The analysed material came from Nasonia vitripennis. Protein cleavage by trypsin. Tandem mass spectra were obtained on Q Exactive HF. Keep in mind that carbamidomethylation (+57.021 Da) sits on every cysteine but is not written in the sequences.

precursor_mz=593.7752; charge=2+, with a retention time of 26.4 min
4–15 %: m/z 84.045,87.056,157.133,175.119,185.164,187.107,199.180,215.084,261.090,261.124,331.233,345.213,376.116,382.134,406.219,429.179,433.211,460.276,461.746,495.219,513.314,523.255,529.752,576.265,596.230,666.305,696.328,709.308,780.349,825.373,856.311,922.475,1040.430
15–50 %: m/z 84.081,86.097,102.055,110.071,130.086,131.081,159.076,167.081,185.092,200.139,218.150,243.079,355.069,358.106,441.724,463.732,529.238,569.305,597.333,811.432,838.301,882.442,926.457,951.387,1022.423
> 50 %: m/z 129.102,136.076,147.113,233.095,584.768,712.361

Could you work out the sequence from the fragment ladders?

At charge 2+, a precursor m/z of 593.7752 gives a neutral mass of 1185.536 Da.

Stepping through the y ions from the C-terminus, beginning from water plus a proton (19.018):
y1 147.113: +128.095 = K
y2 218.150: +71.037 = A
y3 331.233: +113.083 = L/I
y4 460.276: +129.043 = E
y5 597.333: +137.057 = H
y6 712.361: +115.028 = D
y7 811.432: +99.071 = V
y8 926.457: +115.025 = D
Remainder from the last y ion to MH+: 260.09 = a gap (could be E + M, in either order)

Here is the b series, read from the N-terminus and starting from a proton (1.007):
b2 261.090: +260.083 = a gap (could be E + M, in either order)
b3 376.116: +115.026 = D
b(n) 856.311: +480.195 = a gap of unknown composition
b(n) 1040.430: +184.119 = a gap (could be A + L/I, in either order)
Step from the final b ion to the whole peptide (MH+ - H2O): 128.10 = K

So far the sequence reads [gap 260.083]DVDHELAK, with masses in place of the unread parts. Any L could be I.

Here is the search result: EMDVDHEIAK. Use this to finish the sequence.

EM accounts for the 260.083 gap (calc. 260.083).
Peptide mass: 1185.534 Da (calculated).

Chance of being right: 99%
Peak annotations: [(584.768, "precursor-H2O++"), (147.113, "y(1)+"), (129.102, "y(1)-H2O+"), (233.095, "a(2)+"), (712.361, "y(6)+"), (926.457, "y(8)+"), (218.150, "y(2)+"), (86.097, "L/I immonium"), (130.086, "y(1)-NH3+"), (84.081, "K-NH3 immonium"), (358.106, "b(3)-H2O+"), (597.333, "y(5)+"), (838.301, "b(7)-H2O+"), (243.079, "b(2)-H2O+"), (110.071, "H immonium"), (811.432, "y(7)+"), (102.055, "a(1)+"), (200.139, "y(2)-H2O+"), (463.732, "y(8)++"), (1022.423, "b(9)-H2O+"), (951.387, "b(8)-H2O+"), (460.276, "y(4)+"), (406.219, "y(7)++"), (382.134, "int. DHE"), (331.233, "y(3)+"), (856.311, "b(7)+"), (261.090, "b(2)+"), (495.219, "int. DHEI"), (376.116, "b(3)+"), (1040.430, "b(9)+"), (84.045, "E-H2O immonium")]